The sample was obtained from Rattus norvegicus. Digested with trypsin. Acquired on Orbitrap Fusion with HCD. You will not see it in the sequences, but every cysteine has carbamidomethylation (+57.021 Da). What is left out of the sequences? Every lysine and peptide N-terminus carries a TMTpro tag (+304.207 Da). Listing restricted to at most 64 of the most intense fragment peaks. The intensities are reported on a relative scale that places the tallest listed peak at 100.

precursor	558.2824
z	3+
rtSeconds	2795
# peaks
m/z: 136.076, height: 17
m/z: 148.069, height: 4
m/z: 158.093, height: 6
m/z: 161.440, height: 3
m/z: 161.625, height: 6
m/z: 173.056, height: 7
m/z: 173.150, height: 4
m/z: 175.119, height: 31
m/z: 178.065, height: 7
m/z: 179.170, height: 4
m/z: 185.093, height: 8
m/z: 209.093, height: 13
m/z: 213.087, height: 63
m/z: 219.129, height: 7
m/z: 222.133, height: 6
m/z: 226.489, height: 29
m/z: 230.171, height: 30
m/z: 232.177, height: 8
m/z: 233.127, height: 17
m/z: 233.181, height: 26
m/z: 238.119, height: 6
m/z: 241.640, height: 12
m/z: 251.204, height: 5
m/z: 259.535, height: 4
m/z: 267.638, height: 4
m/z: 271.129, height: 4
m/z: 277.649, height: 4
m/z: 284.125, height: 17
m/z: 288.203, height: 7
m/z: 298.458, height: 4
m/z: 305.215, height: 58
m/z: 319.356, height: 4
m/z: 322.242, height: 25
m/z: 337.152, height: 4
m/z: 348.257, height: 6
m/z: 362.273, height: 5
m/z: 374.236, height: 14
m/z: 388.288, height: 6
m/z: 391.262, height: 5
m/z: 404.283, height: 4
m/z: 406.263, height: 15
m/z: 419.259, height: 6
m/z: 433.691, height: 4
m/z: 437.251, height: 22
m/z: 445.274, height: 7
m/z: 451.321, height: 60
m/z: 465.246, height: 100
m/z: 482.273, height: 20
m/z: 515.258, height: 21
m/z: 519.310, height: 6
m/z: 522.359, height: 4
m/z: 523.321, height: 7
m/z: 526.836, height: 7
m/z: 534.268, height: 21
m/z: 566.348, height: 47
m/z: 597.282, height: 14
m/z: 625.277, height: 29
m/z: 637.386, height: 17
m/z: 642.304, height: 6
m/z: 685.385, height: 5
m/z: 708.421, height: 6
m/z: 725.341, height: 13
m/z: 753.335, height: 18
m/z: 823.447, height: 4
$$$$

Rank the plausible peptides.
1) CCQPDAADK: 99%

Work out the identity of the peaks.
int. PDA (284.13) | cleaved tag (305.22) | a1 (437.25) | y1 (451.32) | b1 (465.25) | y2 (566.35) | a2 (597.28) | b2 (625.28) | y3 (637.39) | y4 (708.42) | a3 (725.34) | b3 (753.34) | y5 (823.45)

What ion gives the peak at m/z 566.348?
m/z 566.348 corresponds to y2, i.e. the last 2 residues (DK), charge 1+.

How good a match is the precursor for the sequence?
+2.9 ppm, based on a calculated m/z of 558.2808.

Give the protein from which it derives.
Reticulon-4 receptor (Rtn4r, Q99M75), residues 335 to 343.

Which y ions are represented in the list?
y1, y2, y3, y4 and y5.